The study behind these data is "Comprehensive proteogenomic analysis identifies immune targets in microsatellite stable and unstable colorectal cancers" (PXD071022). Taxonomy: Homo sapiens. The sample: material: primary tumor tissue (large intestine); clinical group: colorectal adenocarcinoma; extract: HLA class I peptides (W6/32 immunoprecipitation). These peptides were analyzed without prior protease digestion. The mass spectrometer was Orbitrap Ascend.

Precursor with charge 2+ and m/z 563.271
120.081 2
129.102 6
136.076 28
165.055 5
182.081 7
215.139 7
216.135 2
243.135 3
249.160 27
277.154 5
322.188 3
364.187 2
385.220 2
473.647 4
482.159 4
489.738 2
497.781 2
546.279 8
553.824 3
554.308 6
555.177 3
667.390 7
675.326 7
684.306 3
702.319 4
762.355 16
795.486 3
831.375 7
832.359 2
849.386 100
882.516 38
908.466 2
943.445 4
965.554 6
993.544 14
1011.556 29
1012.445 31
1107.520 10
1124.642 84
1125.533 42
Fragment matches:
322.19	y2
546.28	y4
675.33	y5
762.36	y6
849.39	y7
1012.45	y8
277.15	b2
364.19	b3
831.38	y7-H2O
832.36	y7-NH3
249.16	a2
1125.53	parent
120.08	F immonium
136.08	Y immonium
Assignment: LYSSESHRF
Match confidence: 99%
Modifications: none; Chemical formula: C50H72N14O16; Source protein: Phosphatidylinositol-3,5-bisphosphate 3-phosphatase MTMR6 (MTMR6, Q9Y217); Position in protein: 472-480; Taxon: Homo sapiens